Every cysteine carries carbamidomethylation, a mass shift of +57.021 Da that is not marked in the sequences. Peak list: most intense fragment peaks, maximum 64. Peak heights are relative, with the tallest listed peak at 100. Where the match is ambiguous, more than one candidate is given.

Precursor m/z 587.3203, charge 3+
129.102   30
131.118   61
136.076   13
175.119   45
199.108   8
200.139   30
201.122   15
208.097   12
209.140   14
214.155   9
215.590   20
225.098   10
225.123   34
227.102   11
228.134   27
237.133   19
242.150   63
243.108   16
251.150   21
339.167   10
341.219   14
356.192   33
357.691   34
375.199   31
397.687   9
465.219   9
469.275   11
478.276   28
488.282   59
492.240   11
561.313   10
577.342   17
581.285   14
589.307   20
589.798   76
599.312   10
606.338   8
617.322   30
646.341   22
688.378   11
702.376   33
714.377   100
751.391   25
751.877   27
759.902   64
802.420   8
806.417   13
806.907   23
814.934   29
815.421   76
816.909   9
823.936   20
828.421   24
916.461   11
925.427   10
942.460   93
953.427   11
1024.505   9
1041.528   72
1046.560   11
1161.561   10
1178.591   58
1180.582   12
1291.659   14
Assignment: IQNLLHVNNPELAER (0.99)
Mods: none
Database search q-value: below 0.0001
From protein: Eukaryotic initiation factor 2 beta subunit (EIF2beta, D7G233)
Position in protein: 81-95
Species: Ectocarpus siliculosus
What each peak is:
y6: 714.377
y8: 942.460
y10(2+): 589.798
y14-17(2+): 815.421
y9: 1041.528
y13(2+): 759.902
b2: 242.150
y4: 488.282
y10: 1178.591
y1: 175.119
y6(2+): 357.691
b2-17: 225.123
b3: 356.192
y3: 375.199
int(NL-28): 200.139
y5: 617.322
y14-18(2+): 814.934
int(NLLH): 478.276
int(NL): 228.134
y13-17(2+): 751.391
y7: 828.421
y11(2+): 646.341
int(LH): 251.150
y14(2+): 823.936
int(HV): 237.133
int(QN): 243.108
y10-17(2+): 581.285
int(NLL): 341.219
int(HV-28): 209.140
y11: 1291.659
int(PE): 227.102
b4: 469.275
b3-17: 339.167
y5-18: 599.312
y8-17: 925.427
y10-17: 1161.561
a2: 214.155
int(HVNN): 465.219
y9-17: 1024.505
int(PE-28): 199.108

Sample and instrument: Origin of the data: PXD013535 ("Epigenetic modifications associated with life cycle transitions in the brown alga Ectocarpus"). Sample from Ectocarpus siliculosus. The sample: strain: Ec32; material: histones from isolated nuclei; extract: acid-extracted histones, SDS-PAGE gel band, protease digest. Proteolysis was carried out with trypsin. Instrument: Q Exactive HF-X, HCD.